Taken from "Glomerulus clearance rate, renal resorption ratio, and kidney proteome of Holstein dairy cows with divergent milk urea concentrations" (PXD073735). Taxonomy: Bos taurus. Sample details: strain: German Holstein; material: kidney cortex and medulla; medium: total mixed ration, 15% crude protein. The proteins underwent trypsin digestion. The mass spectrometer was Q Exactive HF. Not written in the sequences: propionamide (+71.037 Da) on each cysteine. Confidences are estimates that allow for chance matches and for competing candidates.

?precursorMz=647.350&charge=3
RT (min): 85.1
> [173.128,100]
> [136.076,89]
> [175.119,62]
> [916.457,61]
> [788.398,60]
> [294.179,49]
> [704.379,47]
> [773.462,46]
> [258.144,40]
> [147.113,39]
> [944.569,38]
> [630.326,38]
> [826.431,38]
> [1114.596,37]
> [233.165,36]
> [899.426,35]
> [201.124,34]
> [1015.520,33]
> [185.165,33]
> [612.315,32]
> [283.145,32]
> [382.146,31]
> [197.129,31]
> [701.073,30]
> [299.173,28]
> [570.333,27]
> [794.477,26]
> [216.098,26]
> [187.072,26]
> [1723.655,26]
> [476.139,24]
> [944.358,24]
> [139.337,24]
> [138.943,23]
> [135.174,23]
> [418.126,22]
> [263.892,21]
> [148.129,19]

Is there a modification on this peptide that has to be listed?
None to report.

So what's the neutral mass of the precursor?
A neutral mass of 1939.028 Da follows from (m/z − 1.00728) × 3.

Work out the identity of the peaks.
mz,ion
147.113,y1
294.179,y2
570.333,y4
788.398,y6
916.457,y7
1015.520,y8
1114.596,y9
201.124,b2
258.144,b3
630.326,b6
899.426,y7-17
612.315,b6-18
173.128,a2
197.129,internal PV
216.098,internal QS
136.076,imm. Y

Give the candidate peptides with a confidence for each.
SLGLQMPVVVQSMYIFK
Match confidence: confident, 99%
Next best: nothing close

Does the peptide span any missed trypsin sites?
No site was missed.

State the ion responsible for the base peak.
The peak at m/z 173.128 is assigned to a2, which represents the first 2 residues (SL), charge 1+, minus CO.

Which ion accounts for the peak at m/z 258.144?
Peak at m/z 258.144, assigned b3: the first 3 residues (SLG), charge 1+.

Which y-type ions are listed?
y1, y2, y4, y6, y7, y8 and y9.